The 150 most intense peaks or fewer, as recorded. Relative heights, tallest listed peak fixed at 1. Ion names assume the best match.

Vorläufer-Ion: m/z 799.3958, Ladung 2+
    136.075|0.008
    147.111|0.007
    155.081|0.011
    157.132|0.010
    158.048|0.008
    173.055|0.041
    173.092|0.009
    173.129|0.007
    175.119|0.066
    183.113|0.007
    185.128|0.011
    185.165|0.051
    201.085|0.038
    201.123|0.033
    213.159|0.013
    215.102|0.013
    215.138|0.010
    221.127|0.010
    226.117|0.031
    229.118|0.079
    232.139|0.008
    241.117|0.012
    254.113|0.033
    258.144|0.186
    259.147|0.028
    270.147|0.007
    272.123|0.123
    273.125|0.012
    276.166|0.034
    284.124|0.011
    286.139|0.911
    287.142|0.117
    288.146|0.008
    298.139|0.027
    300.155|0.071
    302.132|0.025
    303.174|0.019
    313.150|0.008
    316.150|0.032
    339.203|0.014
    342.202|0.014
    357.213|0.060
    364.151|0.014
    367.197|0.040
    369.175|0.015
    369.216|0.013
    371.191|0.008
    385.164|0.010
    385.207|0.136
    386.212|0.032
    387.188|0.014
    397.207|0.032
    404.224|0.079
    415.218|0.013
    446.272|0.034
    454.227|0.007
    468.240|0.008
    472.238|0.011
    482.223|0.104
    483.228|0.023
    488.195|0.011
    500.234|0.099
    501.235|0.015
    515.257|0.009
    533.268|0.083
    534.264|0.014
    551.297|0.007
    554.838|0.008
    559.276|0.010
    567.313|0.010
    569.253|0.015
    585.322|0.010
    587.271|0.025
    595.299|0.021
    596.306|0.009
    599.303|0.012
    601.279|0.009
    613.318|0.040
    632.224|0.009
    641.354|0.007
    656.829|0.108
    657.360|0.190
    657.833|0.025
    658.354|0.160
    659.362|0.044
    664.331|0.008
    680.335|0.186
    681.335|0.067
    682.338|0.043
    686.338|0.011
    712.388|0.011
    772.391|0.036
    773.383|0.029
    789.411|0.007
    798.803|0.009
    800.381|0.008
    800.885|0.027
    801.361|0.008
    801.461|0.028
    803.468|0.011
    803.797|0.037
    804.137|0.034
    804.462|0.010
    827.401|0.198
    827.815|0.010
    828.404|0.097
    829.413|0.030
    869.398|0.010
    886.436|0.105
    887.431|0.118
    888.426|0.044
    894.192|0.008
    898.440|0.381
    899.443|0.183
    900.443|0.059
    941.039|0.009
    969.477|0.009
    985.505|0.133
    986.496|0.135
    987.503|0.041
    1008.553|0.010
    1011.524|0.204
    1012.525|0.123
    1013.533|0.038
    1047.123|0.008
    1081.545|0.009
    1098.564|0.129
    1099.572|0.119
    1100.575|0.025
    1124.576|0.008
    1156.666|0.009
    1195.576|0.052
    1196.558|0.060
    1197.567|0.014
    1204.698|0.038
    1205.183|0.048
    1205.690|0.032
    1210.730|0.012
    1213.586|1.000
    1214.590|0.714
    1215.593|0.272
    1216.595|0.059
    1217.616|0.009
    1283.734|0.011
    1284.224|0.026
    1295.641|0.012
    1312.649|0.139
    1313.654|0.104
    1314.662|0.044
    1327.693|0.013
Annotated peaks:
* 175.12 = y1 +R
* 303.17 = y2 +Q
* 404.22 = y3 +T
* 533.27 = y4 +E
* 680.34 = y5 +F
* 827.40 = y6 +F
* 898.44 = y7 +A
* 1011.52 = y8 +I
* 1098.56 = y9 +S
* 1213.59 = y10 +N[Deamidated]
* 1312.65 = y11 +V
* 656.83 = y11++
* 173.06 = b2 +DG
* 286.14 = b3 +L
* 385.21 = b4 +V
* 500.23 = b5 +N[Deamidated]
* 587.27 = b6 +S
* 386.21 = y3-H2O
* 515.26 = y4-H2O
* 1195.58 = y10-H2O
* 1196.56 = y10-NH3
* 367.20 = b4-H2O
* 482.22 = b5-H2O
* 569.25 = b6-H2O
* 258.14 = a3
* 357.21 = a4
* 472.24 = a5
* 157.13 = internal IA-CO
* 173.13 = internal SI-CO
* 183.11 = internal SI-H2O
* 185.13 = internal IA
* 185.17 = internal LV-CO
* 201.12 = internal SI
* 213.16 = internal LV
* 215.10 = internal VN[Deamidated]
* 284.12 = internal VN[Deamidated]S-H2O
* 298.14 = internal N[Deamidated]SI-H2O
* 302.13 = internal VN[Deamidated]S
* 316.15 = internal N[Deamidated]SI
* 387.19 = internal N[Deamidated]SIA
* 415.22 = internal LVN[Deamidated]S
* 259.15 = a3 M+1
* 287.14 = b3 M+1
* 288.15 = b3 M+2
* 483.23 = b5-H2O M+1
* 501.24 = b5 M+1
* 681.34 = y5 M+1
* 682.34 = y5 M+2
* 828.40 = y6 M+1
* 829.41 = y6 M+2
* 899.44 = y7 M+1
* 900.44 = y7 M+2
* 1012.53 = y8 M+1
* 1013.53 = y8 M+2
* 1099.57 = y9 M+1
* 1100.58 = y9 M+2
* 1197.57 = y10-NH3 M+1
* 1214.59 = y10 M+1
* 1215.59 = y10 M+2
* 1216.60 = y10 M+3
* 1313.65 = y11 M+1
* 1314.66 = y11 M+2
Proposed sequence: DGLVN[Deamidated]SIAFFETQR [0.99]
Modifications: deamidation on N5
Elemental formula: C71H108N18O24
Explained intensity: 74%
Cleavages seen: 12 of 13
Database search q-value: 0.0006
Protein: Bacterioferritin BfrB (bfrB, P73287)
Protein's organism: Synechocystis sp.
Neutral mass: 1596.777 Da
Residues the ladder does not order: D1-G2

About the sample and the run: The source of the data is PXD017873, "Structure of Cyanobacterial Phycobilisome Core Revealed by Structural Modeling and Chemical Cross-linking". This one is from Synechocystis sp. PCC 6803 substr. GT-S. Experimental condition: treatment: BS3 chemical cross-linking. Digest: trypsin. Tandem mass spectra were obtained on Q Exactive HF.